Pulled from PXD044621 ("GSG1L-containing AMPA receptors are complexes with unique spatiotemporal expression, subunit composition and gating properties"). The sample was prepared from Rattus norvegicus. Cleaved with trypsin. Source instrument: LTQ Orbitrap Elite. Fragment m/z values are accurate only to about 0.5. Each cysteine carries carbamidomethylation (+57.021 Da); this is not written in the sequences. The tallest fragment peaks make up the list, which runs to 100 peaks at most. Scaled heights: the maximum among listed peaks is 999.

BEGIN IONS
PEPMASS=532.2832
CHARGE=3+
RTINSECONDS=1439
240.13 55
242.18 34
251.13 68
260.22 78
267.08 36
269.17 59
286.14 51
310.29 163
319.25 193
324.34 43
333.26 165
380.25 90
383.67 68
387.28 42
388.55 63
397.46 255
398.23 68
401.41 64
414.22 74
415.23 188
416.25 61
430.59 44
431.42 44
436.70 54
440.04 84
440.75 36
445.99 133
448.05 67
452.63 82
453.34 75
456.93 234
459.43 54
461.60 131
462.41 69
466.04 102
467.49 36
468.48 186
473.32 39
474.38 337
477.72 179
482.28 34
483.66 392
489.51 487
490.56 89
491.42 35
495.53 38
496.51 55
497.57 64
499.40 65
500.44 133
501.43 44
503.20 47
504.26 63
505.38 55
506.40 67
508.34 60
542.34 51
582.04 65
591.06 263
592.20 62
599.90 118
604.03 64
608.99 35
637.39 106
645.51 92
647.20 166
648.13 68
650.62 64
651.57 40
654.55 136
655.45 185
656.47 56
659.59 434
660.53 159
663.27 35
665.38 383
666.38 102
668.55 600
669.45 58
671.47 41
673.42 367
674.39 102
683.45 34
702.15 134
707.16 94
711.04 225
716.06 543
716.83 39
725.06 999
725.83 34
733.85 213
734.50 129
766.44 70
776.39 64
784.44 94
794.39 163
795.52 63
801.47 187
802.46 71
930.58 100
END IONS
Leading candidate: ERELHEKFEHLK [0.99]
Mods: none
Formula: C71H111N21O21
Theoretical neutral mass: 1593.8263 Da
Intensity explained: 51%
Protein: Septin-8 (Septin8, B0BNF1)
Species: Rattus norvegicus
Precursor neutral mass: 1593.828 Da
Residues the ladder does not order: L4-H5, F8-E9
Ion assignments:
ion	m/z
y_2	260.22
y_5	673.42
y_6	801.47
y_7	930.58
y_7++	466.04
y_11+++	489.51
b_2	286.14
b_3	415.23
b_5	665.38
b_5++	333.26
b_6	794.39
b_9++	599.90
b_10++	668.55
b_11++	725.06
y_2-H2O	242.18
y_3-NH3	380.25
y_4-H2O	508.34
y_6-NH3	784.44
y_7-H2O++	456.93
b_2-NH3	269.17
b_10-H2O++	659.59
b_11-H2O++	716.06
a_3	387.28
a_5	637.39
y_9++ or b_9-H2O++	591.06
y_10++ or y_5-H2O	655.45
b_3 iso1	416.25
b_5 iso1	666.38
y_5 iso1	674.39
b_6 iso1	795.52
y_6 iso1	802.46